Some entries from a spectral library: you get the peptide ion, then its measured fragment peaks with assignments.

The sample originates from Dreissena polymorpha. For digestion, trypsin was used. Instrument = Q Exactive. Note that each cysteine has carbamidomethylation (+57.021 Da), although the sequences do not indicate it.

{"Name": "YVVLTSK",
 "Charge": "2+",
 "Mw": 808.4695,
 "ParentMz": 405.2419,
 "peakList": [[70.066,5],[72.081,35,"imm. V"],[84.081,15,"imm. K-17"],[86.097,27,"imm. L/I"],[110.072,9],[129.102,12,"y(1)-18"],[130.086,5,"y(1)-17"],[136.076,100,"imm. Y"],[147.113,11,"y(1)"],[171.149,3,"internal VV-28"],[175.119,9],[185.165,13,"internal VL-28"],[189.087,1,"internal TS"],[190.123,1],[195.087,5],[197.129,2,"internal LT-18"],[199.143,3,"internal VV"],[213.159,8,"internal VL"],[214.489,3],[215.140,3,"internal LT"],[216.135,4,"y(2)-18"],[234.144,17,"y(2)"],[235.144,65,"a(2)"],[255.144,2],[263.138,10,"b(2)"],[314.208,3,"internal VLT"],[317.183,4,"y(3)-18"],[335.192,25,"y(3)"],[340.679,1],[349.190,10],[430.265,4,"y(4)-18"],[442.220,2],[448.275,12,"y(4)"],[499.738,4],[529.333,3,"y(5)-18"],[547.345,25,"y(5)"],[556.279,2],[566.304,3],[646.410,5,"y(6)"],[681.335,1]]}
Est. probability: 0.99

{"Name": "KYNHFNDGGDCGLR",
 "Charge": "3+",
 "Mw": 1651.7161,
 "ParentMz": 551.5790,
 "peakList": [[120.081,100,"imm. F"],[129.102,73],[130.086,11],[136.076,19,"imm. Y"],[141.102,10],[147.113,11],[158.093,12,"y(1)-17"],[175.119,51,"y(1)"],[198.087,33],[213.295,12],[218.059,28,"internal CG"],[235.083,10],[235.118,12],[249.627,11],[252.109,18,"internal NH"],[258.141,15],[288.203,10,"y(2)"],[310.144,18],[345.223,28,"y(3)"],[358.669,18],[389.182,12,"b(3)-17"],[398.148,10],[407.195,49],[415.172,17,"internal YNH"],[482.218,18],[498.246,14],[505.254,81,"y(4)"],[526.240,19,"b(4)-17"],[543.270,37,"b(4)"],[619.277,13],[620.281,23,"y(5)"],[677.300,23,"y(6)"],[716.328,54],[734.324,73,"y(7)"],[813.381,54],[849.355,30,"y(8)"],[884.412,16],[946.372,16,"y(9)-17"],[963.394,35,"y(9)"],[1110.462,16,"y(10)"]]}
Est. probability: 0.99

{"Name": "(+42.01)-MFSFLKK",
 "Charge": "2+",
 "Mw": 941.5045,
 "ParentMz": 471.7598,
 "peakList": [[72.081,6],[84.081,13,"imm. K-17"],[86.097,15,"imm. L/I"],[98.061,13],[104.053,28,"imm. M"],[120.081,100,"imm. F"],[129.102,36,"y(1)-18"],[130.087,8,"y(1)-17"],[146.064,39,"a(1)"],[147.113,10,"y(1)"],[174.059,13,"b(1)"],[207.113,9,"internal FS-28"],[217.098,3,"internal FS-18"],[233.165,1],[235.108,12,"internal FS"],[242.186,10,"internal LK"],[257.198,4,"y(2)-18"],[275.208,17,"y(2)"],[298.097,3],[307.102,5],[321.127,4,"b(2)"],[348.192,3,"internal SFL"],[354.638,1],[363.643,4],[364.166,13,"internal FSF-18"],[382.178,7,"internal FSF"],[385.234,7,"y(6)^2+"],[388.293,6,"y(3)"],[390.150,5,"b(3)-18"],[413.177,1],[467.264,3],[495.264,1,"internal FSFL"],[535.359,9,"y(4)"],[537.217,1,"b(4)-18"],[622.393,24,"y(5)"],[641.368,1],[751.449,1,"y(6)-18"],[769.460,16,"y(6)"]]}
Est. probability: 0.99

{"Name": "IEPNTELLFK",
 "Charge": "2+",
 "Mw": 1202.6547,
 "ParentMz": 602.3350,
 "peakList": [[84.045,9,"imm. E-18"],[84.081,21,"imm. K-17"],[86.097,100,"imm. L/I"],[87.056,7,"imm. N"],[110.072,34],[120.081,30,"imm. F"],[129.102,43,"y(1)-18"],[136.076,14],[147.113,14,"y(1)"],[175.119,18],[186.124,10],[187.144,10],[201.123,28],[212.102,10,"internal PN"],[215.139,36,"a(2)"],[219.149,16],[243.133,15,"b(2)"],[246.156,9],[247.142,9],[285.133,10],[294.181,10,"y(2)"],[355.161,10],[407.264,6,"y(3)"],[409.220,6],[442.191,10,"internal EPNT"],[464.251,14],[472.762,7,"y(8)-17^2+"],[481.272,13,"y(8)^2+"],[513.243,8],[520.350,7,"y(4)"],[523.261,7],[555.275,8,"b(5)"],[638.313,7],[750.439,9,"y(6)"],[780.384,7,"b(7)-17"],[864.487,13,"y(7)"],[868.398,7],[896.414,6],[961.535,17,"y(8)"],[1024.449,8]]}
Est. probability: 0.99

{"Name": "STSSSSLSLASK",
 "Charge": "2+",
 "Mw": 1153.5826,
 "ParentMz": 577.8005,
 "peakList": [[84.045,12],[84.081,83,"imm. K-17"],[86.097,43,"imm. L/I"],[98.060,14],[101.072,10],[110.072,11],[112.087,8],[116.071,44],[120.081,10],[127.087,24],[129.102,100,"y(1)-18"],[130.087,9,"y(1)-17"],[136.076,12],[143.081,33],[147.113,17,"y(1)"],[161.092,49,"a(2)"],[166.114,8],[171.077,32,"b(2)-18"],[175.119,41],[189.087,43,"b(2)"],[201.123,11,"internal SL"],[213.714,12],[234.145,19,"y(2)"],[240.098,11],[240.171,16],[258.109,18,"b(3)-18"],[305.183,16,"y(3)"],[355.072,17],[418.265,11,"y(4)"],[505.300,24,"y(5)"],[562.649,10],[594.316,17],[618.378,11,"y(6)"],[658.834,28],[705.422,21,"y(7)"],[722.885,28],[779.425,13],[792.444,20,"y(8)"],[879.473,28,"y(9)"],[966.512,42,"y(10)"]]}
Est. probability: 0.99